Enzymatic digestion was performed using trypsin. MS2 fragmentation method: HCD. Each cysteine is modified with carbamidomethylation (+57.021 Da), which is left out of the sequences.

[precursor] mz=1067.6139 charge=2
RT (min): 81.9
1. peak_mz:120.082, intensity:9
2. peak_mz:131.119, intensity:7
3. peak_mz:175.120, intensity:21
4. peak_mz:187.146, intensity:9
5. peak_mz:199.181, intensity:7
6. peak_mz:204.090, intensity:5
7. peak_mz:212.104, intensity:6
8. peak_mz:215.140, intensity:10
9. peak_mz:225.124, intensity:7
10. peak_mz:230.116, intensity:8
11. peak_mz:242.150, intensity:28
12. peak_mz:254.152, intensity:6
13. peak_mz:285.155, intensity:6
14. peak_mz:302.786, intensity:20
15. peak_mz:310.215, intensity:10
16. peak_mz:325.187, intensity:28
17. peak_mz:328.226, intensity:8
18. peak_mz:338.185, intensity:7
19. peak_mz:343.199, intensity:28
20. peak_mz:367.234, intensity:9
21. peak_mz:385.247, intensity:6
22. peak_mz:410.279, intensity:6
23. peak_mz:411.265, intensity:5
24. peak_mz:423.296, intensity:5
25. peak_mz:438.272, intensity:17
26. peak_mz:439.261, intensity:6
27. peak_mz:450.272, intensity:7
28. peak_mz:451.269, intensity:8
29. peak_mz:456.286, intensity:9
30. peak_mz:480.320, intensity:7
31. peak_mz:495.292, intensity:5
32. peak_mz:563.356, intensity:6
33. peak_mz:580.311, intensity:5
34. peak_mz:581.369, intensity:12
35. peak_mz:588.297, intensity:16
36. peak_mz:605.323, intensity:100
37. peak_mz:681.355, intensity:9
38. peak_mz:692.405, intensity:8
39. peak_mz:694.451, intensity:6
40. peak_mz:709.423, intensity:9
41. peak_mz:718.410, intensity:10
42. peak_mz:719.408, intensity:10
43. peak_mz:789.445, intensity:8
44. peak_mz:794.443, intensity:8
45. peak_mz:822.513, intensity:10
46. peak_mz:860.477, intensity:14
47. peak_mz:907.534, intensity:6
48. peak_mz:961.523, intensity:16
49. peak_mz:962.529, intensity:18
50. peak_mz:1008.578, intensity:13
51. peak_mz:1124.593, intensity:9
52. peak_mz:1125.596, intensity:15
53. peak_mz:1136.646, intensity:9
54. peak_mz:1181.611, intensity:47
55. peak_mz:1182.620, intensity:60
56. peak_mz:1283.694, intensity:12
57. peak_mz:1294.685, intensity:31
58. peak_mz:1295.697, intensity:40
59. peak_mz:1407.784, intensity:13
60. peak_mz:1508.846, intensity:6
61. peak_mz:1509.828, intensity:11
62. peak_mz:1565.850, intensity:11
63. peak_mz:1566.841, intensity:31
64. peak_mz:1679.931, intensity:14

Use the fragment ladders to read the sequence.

Precursor at m/z 1067.6139 and 2+, hence neutral mass 2133.213 Da.

y series | from C-terminus | start H2O + H+ (19.018):
y1 175.120: +156.102 = R
y 605.323: +430.203 = a gap, left open
y 718.410: +113.087 = L/I
y 789.445: +71.035 = A
y 860.477: +71.032 = A
y 961.523: +101.046 = T
y 1124.593: +163.070 = Y
y 1181.611: +57.018 = G
y 1294.685: +113.074 = L/I
y 1407.784: +113.099 = L/I
y 1508.846: +101.062 = T
y 1565.850: +57.004 = G
Last y ion to MH+: 568.37 = a gap, left open

b ladder, read from the N-terminal end, beginning with a proton (1.007):
b2 242.150: +241.143 = a gap (could be L/I + Q, in either order)
b3 343.199: +101.049 = T
b4 456.286: +113.087 = L/I

Between the cleavages of b 456.286 and y 1565.850, by the precursor mass: 113.09 = L/I

What the steps support is [241.143 Da]TLLGTLLGYTAAL[430.203 Da]R; they leave the rest open. L = Leu or Ile.

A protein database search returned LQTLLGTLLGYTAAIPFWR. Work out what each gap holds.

- LQ: calculated 241.143, observed 241.143
- PFW: calculated 430.200, observed 430.203
Total: 2133.199 Da calculated, 2133.213 Da from the precursor.

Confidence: 99%
Peaks accounted for:
imm. F 120.082
y1+ 175.120
internal TL-CO 187.146
internal QT-H2O 212.104
internal TL 215.140
b2-NH3+ 225.124
internal QT 230.116
b2+ 242.150
internal TLL-H2O 310.215
b3-H2O+ 325.187
internal TLL 328.226
b3+ 343.199
internal TLLG 385.247
b4-H2O+ 438.272
b4-NH3+ 439.261
b4+ 456.286
y4-NH3+ 588.297
y4+ 605.323
b7-H2O+ 709.423
y5+ 718.410
y6+ 789.445
b8-H2O+ 822.513
y7+ 860.477
y8+ 961.523
y8+ 13C 962.529
y9+ 1124.593
y10+ 1181.611
y10+ 13C 1182.620
y11+ 1294.685
y11+ 13C 1295.697
y12+ 1407.784
y13+ 1508.846
y14+ 1565.850